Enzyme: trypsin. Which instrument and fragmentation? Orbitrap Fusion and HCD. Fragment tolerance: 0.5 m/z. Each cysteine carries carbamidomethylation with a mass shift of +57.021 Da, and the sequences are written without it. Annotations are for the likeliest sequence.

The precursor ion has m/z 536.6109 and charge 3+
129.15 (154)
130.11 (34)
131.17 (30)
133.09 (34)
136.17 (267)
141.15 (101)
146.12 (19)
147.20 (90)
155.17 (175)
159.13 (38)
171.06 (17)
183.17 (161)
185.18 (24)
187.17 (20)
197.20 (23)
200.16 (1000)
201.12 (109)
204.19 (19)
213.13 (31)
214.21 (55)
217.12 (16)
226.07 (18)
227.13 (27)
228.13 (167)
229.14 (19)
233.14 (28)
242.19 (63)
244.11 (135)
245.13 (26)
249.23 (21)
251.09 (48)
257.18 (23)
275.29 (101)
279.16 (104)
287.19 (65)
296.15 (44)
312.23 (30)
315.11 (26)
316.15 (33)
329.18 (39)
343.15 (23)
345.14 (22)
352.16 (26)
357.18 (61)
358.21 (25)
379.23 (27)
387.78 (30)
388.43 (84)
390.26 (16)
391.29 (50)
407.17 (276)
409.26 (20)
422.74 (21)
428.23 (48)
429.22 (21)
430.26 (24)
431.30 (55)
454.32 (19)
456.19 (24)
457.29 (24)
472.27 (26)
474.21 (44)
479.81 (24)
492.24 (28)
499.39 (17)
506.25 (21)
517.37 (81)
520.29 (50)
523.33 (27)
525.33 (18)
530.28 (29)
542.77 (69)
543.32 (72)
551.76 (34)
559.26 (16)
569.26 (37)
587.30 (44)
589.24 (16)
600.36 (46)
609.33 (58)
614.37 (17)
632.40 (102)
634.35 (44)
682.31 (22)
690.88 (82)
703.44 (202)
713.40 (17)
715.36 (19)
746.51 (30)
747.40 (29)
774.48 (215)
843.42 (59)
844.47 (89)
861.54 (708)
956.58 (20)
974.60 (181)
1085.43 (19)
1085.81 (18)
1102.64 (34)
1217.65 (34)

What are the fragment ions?
ion	m/z
y1 +K	147.20
y2 +K	275.29
y3 +L	388.43
y4 +E	517.37
y5 +D	632.40
y6 +A	703.44
y7 +A	774.48
y7(2+)	387.78
y8 +S	861.54
y8(2+)	431.30
y9 +I	974.60
y10 +Q	1102.64
y11 +D	1217.65
y11(2+)	609.33
y12(2+) +Y	690.88
b2 +NI	228.13
b3 +Y	391.29
b4 +D	506.25
b5 +Q	634.35
y1-18	129.15
y8-17	844.47
y9-18	956.58
a2	200.16
Imm-Y	136.17

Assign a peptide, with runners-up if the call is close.
NIYDQISAADELKK
Assignment confidence: secure

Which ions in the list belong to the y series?
y1, y2, y3, y4, y5, y6, y7, y8, y9, y10, y11 and y12.

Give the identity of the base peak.
The peak at m/z 200.16 comes from a2, that is, the first 2 residues (NI), charge 1+, minus CO.

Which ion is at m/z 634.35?
The signal at m/z 634.35 corresponds to b5, namely the first 5 residues (NIYDQ), charge 1+.

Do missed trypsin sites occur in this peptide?
Missed cleavage count: 1; located after K13.